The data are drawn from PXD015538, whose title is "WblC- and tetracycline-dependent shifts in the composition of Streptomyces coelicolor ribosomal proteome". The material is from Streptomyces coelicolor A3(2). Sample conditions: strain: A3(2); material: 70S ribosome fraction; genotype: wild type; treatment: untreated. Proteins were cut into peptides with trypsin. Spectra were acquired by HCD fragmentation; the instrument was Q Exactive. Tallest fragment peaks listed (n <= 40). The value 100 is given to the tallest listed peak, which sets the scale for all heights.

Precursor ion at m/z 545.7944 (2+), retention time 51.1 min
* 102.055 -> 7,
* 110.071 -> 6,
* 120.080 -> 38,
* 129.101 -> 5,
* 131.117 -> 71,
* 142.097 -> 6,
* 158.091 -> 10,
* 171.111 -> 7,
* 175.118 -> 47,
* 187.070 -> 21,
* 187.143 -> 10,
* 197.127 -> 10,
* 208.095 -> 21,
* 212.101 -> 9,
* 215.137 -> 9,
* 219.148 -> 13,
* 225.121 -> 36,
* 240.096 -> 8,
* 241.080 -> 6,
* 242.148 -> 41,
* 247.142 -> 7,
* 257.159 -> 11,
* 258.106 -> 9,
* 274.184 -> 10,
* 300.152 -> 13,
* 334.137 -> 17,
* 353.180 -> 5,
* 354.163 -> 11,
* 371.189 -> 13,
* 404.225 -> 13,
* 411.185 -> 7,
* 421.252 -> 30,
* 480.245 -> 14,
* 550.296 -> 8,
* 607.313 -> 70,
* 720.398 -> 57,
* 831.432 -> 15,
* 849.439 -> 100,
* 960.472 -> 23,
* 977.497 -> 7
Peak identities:
102.055,E immonium
120.080,F immonium
158.091,y1-17
171.111,internal-LG
175.118,y1
187.070,internal-GE
219.148,internal-FV-28
225.121,b2-17
240.096,internal-QE-18
242.148,b2
247.142,internal-FV
257.159,y2-17
258.106,internal-QE
274.184,y2
300.152,internal-ELG
334.137,internal-GEF
353.180,b3-18
354.163,b3-17
371.189,b3
404.225,y3-17
421.252,y3
480.245,y8-18^2+
550.296,y4
607.313,y5
720.398,y6
831.432,y7-18
849.439,y7
960.472,y8-17
977.497,y8
Assignment: LQELGEFVR 0.99
Formula: C49H79N13O15; Precursor error: -7.0 ppm; Matched intensity: 80%; From protein: Translation initiation factor IF-2 (infB, Q8CJQ8); Organism: Streptomyces coelicolor; Order not shown by the fragments: none